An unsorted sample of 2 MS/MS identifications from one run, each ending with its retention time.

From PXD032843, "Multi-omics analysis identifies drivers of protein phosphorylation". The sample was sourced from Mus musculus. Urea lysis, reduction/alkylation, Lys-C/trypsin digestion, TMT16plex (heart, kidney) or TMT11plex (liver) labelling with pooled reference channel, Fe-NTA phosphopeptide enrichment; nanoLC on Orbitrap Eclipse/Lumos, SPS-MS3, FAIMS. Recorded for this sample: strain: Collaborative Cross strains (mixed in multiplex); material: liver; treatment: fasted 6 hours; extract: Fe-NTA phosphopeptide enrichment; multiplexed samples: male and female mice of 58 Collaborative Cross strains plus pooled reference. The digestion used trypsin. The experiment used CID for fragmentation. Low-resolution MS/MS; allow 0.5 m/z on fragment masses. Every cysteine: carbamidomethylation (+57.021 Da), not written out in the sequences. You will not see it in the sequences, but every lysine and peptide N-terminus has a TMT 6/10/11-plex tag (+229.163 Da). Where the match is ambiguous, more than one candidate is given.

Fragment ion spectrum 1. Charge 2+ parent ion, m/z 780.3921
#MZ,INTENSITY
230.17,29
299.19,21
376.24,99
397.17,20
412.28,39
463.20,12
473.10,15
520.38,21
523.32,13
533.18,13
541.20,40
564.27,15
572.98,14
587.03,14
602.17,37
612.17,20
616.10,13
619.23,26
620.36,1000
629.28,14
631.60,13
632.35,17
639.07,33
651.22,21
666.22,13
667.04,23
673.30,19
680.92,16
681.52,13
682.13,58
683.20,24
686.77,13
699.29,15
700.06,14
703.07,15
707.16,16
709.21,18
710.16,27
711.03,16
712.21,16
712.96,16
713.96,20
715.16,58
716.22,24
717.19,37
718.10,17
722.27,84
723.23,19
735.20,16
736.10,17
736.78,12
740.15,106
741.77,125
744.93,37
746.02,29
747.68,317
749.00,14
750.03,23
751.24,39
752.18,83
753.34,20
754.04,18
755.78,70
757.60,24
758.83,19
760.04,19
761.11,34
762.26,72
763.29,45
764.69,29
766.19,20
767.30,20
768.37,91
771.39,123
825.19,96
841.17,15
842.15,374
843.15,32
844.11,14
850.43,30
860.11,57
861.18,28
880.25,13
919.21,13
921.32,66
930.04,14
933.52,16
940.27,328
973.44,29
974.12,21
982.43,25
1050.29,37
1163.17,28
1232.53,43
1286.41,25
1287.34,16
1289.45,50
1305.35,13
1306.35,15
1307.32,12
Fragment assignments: 376.24 = y1 | 620.36 = y3 | 850.43 = y5 | 921.32 = y6 | 1050.29 = y7 | 397.17 = b1 | 639.07 = b3 | 710.16 = b4 | 825.19 = b5 | 940.27 = b6 | 717.19 = y4-H2O | 412.28 = b2-H3PO4 | 541.20 = b3-H3PO4 | 612.17 = b4-H3PO4 | 842.15 = b6-H3PO4 | 771.39 = parent-H2O^2+ | 718.10 = y4-H2O isotope | 843.15 = b6-H3PO4 isotope
Best match: S[+79.9663]IEADDPFK (secure, 99%)
Recorded at 89.2 min

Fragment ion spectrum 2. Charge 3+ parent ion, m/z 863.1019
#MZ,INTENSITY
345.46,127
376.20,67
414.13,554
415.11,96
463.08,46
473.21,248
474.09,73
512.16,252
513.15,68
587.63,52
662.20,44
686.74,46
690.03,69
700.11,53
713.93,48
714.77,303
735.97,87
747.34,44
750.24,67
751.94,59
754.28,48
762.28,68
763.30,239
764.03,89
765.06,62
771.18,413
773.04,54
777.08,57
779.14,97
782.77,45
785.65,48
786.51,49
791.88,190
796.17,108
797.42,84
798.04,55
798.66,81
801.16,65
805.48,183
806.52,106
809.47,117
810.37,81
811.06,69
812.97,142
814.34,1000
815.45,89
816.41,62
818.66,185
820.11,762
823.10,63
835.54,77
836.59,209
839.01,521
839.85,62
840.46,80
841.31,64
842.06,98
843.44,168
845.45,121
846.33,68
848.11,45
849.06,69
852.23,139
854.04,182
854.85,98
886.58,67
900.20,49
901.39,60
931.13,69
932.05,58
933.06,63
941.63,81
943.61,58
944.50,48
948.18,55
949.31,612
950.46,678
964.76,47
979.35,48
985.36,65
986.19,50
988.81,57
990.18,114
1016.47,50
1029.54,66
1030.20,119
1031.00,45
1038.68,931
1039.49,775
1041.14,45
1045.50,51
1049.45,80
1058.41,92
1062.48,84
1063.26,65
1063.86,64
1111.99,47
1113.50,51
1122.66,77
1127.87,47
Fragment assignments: 376.20 = y1 | 473.21 = y2 | 852.23 = y5 | 949.31 = y6 | 1062.48 = y7 | 714.77 = y10^2+ | 941.63 = y15^2+ | 990.18 = y16^2+ | 1038.68 = y17^2+ | 512.16 = b2 | 763.30 = b12^2+ | 820.11 = b13^2+ | 1058.41 = b17^2+ | 414.13 = b2-H3PO4 | 771.18 = b13-H3PO4^2+ | 415.11 = b2-H3PO4 isotope | 474.09 = y2 isotope | 513.15 = b2 isotope
Best match: DS[+79.9663]PPPEGLGTHQLPYSEPK (probable, 90%) or DSPPPEGLGT[+79.9663]HQLPYSEPK (outside chance, 5%)
Recorded at 77.5 min